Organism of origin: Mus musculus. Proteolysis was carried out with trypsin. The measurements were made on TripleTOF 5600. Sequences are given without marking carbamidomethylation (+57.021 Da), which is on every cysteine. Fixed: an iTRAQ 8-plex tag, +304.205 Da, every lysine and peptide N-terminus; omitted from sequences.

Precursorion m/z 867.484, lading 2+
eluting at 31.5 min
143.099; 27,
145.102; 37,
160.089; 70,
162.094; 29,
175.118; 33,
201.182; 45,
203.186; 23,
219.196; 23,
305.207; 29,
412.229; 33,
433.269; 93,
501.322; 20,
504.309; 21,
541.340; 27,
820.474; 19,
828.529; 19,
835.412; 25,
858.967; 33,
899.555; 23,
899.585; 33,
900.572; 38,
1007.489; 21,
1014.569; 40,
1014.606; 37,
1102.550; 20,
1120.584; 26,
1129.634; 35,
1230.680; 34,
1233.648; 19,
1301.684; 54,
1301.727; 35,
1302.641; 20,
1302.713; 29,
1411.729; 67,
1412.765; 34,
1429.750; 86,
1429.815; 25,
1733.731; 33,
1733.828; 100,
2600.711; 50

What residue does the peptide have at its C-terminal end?
Arginine, R.

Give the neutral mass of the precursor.
That works out to 1732.953 Da: (m/z − 1.00728) × 2.

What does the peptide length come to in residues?
The peptide is 13 residues long.

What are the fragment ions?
{"175.118": "y1", "501.322": "y4", "828.529": "y7", "899.555": "y8", "1014.606": "y9", "1129.634": "y10", "1230.680": "y11", "1301.727": "y12", "433.269": "b1", "504.309": "b2", "835.412": "b5", "1007.489": "b7", "1120.584": "b8", "1233.648": "b9", "1102.550": "b8-H2O", "858.967": "parent-NH3++"}

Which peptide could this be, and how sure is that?
QATDDATLLIVNR
Estimated probability: 99%

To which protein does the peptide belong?
E3 ubiquitin-protein ligase BRE1B (Rnf40, Q3U319), residues 84 to 96.

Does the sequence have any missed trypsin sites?
No missed sites.